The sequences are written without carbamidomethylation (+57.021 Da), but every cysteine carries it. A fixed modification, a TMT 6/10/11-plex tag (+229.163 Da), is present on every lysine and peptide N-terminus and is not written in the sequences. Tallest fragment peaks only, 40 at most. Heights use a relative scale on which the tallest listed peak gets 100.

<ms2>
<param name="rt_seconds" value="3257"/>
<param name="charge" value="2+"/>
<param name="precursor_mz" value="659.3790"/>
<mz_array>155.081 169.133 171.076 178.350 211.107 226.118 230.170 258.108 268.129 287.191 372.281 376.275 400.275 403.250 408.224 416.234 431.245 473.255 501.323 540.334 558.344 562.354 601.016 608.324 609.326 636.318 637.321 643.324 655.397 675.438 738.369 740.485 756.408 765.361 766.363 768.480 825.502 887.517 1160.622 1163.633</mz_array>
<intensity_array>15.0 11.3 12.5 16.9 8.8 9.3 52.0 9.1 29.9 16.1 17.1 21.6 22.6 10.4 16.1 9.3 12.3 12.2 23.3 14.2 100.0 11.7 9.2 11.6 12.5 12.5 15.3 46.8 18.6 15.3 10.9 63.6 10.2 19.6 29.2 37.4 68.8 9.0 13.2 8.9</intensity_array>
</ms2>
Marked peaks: y1 376.275, y2 562.354, y3 675.438, y5 887.517, b1 287.191, b3 431.245, b5 643.324, b6 756.408, a3 403.250, intact tag 230.170
Suggested sequence: GGSPDLWK [near certain]
Mods: only the fixed ones | Mass error: -4.5 ppm | Backbone bonds with an ion: 5 of 7 | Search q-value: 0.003 | Observed mass: 1316.743 Da | Order taken from the database: G2-S3, P4-D5

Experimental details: Species listed for the study: Homo sapiens and Mus musculus. Enzymatic digestion was performed using trypsin. Fragment spectra were generated by HCD and measured on LTQ Orbitrap.